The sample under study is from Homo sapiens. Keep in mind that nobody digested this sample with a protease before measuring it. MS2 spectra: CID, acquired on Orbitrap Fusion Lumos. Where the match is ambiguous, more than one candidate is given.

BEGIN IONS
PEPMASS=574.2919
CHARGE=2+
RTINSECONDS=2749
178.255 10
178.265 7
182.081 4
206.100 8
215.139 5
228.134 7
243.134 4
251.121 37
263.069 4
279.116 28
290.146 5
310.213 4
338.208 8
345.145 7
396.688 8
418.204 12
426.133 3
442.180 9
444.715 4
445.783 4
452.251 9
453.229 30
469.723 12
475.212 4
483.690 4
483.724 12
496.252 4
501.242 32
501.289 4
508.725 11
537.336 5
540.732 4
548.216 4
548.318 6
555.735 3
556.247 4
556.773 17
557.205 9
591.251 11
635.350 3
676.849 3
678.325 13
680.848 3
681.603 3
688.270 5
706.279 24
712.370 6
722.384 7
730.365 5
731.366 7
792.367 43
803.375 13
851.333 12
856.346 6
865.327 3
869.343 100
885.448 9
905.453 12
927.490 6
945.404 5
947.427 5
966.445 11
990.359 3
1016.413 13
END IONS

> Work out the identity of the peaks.
- 215.139: a2
- 243.134: b2
- 290.146: y2
- 338.208: b3-H2O
- 396.688: y6++
- 418.204: y3
- 444.715: y7-NH3++
- 452.251: b4-H2O
- 453.229: y7++
- 501.242: y4-CH4SO
- 548.216: y4-NH3
- 678.325: y5
- 712.370: b6-H2O
- 792.367: y6
- 905.453: y7

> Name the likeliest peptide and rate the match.
EIINIM(ox)QDR (prob. 99%)
Apparently also in the isolation window: MFYDGNHTY [z=2] - y1 182.081, b2 279.116, b3 442.180, b4 557.205, y5 591.251, y6 706.279, b7 865.327, y7 869.343, y8 1016.413